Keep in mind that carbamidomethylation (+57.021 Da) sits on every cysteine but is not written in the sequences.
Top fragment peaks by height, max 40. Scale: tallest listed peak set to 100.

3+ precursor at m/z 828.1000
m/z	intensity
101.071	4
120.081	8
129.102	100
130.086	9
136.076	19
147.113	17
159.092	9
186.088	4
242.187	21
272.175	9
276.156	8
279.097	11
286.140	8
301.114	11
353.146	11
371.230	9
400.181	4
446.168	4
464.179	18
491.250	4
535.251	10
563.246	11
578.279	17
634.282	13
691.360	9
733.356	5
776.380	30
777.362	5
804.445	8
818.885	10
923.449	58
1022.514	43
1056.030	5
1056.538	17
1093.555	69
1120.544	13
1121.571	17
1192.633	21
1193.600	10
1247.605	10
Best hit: LKEGLDISHLQGQEELLSSQEK as its M+1 isotope - 0.90
Formula: C106H177N29O39
Monoisotopic mass: 2480.2758 Da
Intensity explained: 38%
Backbone bonds with an ion: 9 of 21
From protein: Solute carrier family 12 member 2 (SLC12A2, P55011)
Residues whose order the peaks leave open: L1-K2, G4-Q11, G12-E15, S19-Q20
Assigned peaks:
147.11 y1+
276.16 y2+
491.25 y4+
578.28 y5+
691.36 y6+
804.45 y7+
1247.61 y11+
1056.03 y19++
1120.54 y20++
242.19 b2+
371.23 b3+
129.10 y1-H2O+
130.09 y1-NH3+
101.07 immonium Q
1056.54 y19++ isotope

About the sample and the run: This one is from Homo sapiens. Recorded for this sample: strain: MCF7; material: cell line. Cleavage enzyme: trypsin. Method used for fragmentation: HCD.